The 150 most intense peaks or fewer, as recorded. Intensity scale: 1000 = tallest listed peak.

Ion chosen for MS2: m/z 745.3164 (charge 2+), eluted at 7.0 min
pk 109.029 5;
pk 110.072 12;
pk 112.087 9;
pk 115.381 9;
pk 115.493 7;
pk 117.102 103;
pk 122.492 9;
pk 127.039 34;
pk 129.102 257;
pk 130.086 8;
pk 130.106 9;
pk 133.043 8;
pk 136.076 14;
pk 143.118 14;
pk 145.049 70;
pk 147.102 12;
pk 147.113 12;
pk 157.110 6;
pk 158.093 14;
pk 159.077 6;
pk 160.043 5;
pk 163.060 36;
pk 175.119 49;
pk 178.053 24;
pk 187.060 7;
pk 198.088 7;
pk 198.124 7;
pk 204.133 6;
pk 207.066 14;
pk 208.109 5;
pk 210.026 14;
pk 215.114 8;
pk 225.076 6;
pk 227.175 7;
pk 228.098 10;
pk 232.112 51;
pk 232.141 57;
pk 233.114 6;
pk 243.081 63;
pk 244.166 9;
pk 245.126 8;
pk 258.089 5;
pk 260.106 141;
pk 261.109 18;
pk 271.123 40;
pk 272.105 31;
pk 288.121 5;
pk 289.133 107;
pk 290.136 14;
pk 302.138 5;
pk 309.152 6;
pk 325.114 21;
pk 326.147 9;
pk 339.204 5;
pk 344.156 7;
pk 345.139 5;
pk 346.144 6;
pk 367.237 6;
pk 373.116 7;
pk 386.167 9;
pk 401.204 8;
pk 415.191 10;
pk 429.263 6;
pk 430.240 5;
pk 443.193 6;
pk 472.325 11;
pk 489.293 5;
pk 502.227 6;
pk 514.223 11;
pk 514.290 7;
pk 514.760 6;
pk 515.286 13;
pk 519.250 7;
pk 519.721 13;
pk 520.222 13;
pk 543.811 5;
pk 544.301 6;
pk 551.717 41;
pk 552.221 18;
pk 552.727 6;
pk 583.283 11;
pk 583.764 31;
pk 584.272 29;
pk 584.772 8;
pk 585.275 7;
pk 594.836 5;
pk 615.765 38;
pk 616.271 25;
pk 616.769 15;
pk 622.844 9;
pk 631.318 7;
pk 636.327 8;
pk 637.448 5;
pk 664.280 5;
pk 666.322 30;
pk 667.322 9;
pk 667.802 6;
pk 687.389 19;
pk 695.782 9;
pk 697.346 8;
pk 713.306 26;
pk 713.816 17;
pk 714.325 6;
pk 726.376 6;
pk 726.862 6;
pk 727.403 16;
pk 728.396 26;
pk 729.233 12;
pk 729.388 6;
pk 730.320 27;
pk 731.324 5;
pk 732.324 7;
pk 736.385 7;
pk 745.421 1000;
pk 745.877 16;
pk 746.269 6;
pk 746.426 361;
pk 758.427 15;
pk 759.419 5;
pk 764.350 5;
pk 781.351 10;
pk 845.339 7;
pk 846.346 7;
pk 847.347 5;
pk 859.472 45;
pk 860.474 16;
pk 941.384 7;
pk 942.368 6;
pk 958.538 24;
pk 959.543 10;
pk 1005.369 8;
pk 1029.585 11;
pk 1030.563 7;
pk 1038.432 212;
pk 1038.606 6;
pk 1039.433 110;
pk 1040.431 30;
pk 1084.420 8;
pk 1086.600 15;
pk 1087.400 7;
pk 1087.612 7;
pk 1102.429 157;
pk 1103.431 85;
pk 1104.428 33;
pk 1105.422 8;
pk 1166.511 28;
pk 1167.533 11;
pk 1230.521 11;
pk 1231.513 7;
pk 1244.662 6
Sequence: VC(cam)KPC(cam)DM(ox)GTYSR (very strong)
Elemental formula: C59H96N18O21S3; Monoisotopic mass: 1488.6160 Da; Precursor mass error: +1.5 ppm; Bonds covered: 8 of 11; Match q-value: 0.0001; Order taken from the database: G8-S11
What each peak is: 175.119 = y1, 583.283 = y5, 730.320 = y6, 845.339 = y7, 1005.369 = y8, 1102.429 = y9, 551.717 = y9^2+, 1230.521 = y10, 615.765 = y10^2+, 695.782 = y11^2+, 260.106 = b2, 157.110 = y1-H2O, 158.093 = y1-NH3, 245.126 = y2-NH3, 666.322 = y6-CH4SO, 781.351 = y7-CH4SO, 1038.432 = y9-CH4SO, 1084.420 = y9-H2O, 519.721 = y9-CH4SO^2+, 583.764 = y10-CH4SO^2+, 232.112 = a2, 373.116 = internal-PC(cam)D, 112.087 = immonium R-NH3, 133.043 = immonium C(cam), 136.076 = immonium Y, 233.114 = a2 iso1, 261.109 = b2 iso1, 520.222 = y9-CH4SO^2+ iso1, 552.221 = y9^2+ iso1, 552.727 = y9^2+ iso2, 616.271 = y10^2+ iso1, 616.769 = y10^2+ iso2, 667.322 = y6-CH4SO iso1, 731.324 = y6 iso1, 846.346 = y7 iso1, 847.347 = y7 iso2, 1039.433 = y9-CH4SO iso1, 1040.431 = y9-CH4SO iso2, 1103.431 = y9 iso1, 1104.428 = y9 iso2, 1105.422 = y9 iso3

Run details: This sample is of Chlamydomonas reinhardtii origin. The sample: strain: 21gr (CC-1690, mt+); genotype: wild type; material: cilia. Proteolysis: trypsin. Mass spectrometer: Q Exactive HF. Fragmentation method: HCD.